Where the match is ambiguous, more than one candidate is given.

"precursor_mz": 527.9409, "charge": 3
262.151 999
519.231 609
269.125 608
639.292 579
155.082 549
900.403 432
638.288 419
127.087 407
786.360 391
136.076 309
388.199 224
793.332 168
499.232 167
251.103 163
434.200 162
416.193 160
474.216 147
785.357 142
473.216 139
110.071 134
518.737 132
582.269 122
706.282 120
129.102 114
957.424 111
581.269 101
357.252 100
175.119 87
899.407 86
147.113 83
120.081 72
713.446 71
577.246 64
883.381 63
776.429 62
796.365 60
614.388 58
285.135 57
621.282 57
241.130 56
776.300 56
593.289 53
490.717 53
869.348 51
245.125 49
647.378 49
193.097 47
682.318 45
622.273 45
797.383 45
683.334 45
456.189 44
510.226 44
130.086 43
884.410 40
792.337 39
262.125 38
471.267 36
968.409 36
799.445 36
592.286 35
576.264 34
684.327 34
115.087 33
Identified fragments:
147.113	y1 +K
357.252	y3 +PL
614.388	y5 +EK
713.446	y6 +V
285.135	b2 +HF
577.246	b4 +YE
706.282	b5 +E
869.348	b6 +Y
968.409	b7 +V
129.102	y1-H2O
130.086	y1-NH3
110.071	H immonium
120.081	F immonium
136.076	Y immonium
Candidate: HFYEEYVEKPLK
Posterior probability: 90%
Other candidates: none close
Chemical formula: C76H108N16O21
Theoretical neutral mass: 1580.7875 Da
Error: +8.4 ppm
Cleavages seen: 7 of 11
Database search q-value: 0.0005
Protein: Bromodomain-containing protein 7 (Brd7, O88665)
Protein positions: 13-24
Measured neutral mass: 1580.801 Da

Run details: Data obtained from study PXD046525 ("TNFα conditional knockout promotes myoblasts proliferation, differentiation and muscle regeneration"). Organism(s): Mus musculus. Sample conditions: material: primary myoblasts; genotype: floxed control (Tnf flox); time: 2 days differentiation; extract: nuclear protein fraction. Digestion: trypsin. How were the spectra acquired? On Orbitrap Exploris 480, using HCD.